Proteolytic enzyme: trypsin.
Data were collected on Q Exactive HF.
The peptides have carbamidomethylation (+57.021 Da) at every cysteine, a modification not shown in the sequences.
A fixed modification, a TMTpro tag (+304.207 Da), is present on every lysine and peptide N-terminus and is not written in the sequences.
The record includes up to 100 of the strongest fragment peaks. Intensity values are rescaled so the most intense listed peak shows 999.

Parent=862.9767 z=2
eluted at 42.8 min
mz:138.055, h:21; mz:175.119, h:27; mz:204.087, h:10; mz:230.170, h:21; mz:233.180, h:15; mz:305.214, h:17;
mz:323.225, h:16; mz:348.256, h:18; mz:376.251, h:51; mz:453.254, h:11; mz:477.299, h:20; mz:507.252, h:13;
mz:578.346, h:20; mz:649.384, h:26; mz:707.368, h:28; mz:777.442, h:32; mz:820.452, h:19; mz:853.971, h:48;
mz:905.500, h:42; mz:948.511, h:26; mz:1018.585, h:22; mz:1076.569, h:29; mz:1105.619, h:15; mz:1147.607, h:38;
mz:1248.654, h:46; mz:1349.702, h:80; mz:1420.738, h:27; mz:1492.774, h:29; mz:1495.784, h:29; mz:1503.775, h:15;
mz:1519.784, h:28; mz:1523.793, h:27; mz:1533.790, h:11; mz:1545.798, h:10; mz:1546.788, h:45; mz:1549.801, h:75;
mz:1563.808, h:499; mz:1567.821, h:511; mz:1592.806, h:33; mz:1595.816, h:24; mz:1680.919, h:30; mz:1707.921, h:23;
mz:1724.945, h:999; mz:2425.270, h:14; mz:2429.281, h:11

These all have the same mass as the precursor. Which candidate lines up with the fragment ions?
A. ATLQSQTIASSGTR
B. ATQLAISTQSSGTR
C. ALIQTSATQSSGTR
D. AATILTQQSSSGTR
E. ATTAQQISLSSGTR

(E)

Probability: 0.99
Assignments: 1724.945 is p, 1349.702 is y13, 376.251 is b1, 853.971 is p-18^2+, 1248.654 is y12, 905.500 is b6, 1147.607 is y11, 777.442 is b5, 1076.569 is y10, 707.368 is y7, 175.119 is y1, 649.384 is b4, 948.511 is y9, 1018.585 is b7, 477.299 is b2, 578.346 is b3, 820.452 is y8, 348.256 is a1, 305.214 is intact tag, 1105.619 is b8, 507.252 is y5